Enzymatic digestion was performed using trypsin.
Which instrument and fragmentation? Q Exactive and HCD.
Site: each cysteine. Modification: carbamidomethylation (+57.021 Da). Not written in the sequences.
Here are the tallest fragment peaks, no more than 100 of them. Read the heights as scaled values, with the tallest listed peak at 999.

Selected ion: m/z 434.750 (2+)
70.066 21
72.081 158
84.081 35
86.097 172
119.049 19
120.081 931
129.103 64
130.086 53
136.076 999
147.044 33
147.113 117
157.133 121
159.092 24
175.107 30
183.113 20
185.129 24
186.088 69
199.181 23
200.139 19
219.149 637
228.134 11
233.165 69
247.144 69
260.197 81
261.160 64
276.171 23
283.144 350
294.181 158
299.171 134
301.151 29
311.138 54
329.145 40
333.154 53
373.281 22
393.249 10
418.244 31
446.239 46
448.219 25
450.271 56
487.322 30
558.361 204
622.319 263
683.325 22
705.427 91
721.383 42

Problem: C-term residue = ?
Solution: The residue is lysine (K).

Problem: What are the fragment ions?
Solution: Imm-K-NH3 (84.081); Imm-L/I (86.097); Imm-F (120.081); y(1)-H2O (129.103); y(1)-NH3 (130.086); Imm-Y (136.076); y(1) (147.113); internal-AN (186.088); internal-NI-CO (200.139); internal-NI (228.134); y(2) (260.197); a(2) (283.144); internal-ANI (299.171); b(2) (311.138); internal-FAN (333.154); y(3) (373.281); internal-FANI (446.239); y(4) (487.322); y(5) (558.361); y(6) (705.427)

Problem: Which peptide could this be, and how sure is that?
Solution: {"YFANIIK": "secure, 99%"}
Apparently also in the isolation window: FVGDGVFK/2 at m/z 434.73, with b(2) (247.144); y(2) (294.181); y(3) (393.249); y(4) (450.271); y(6) (622.319); y(7) (721.383)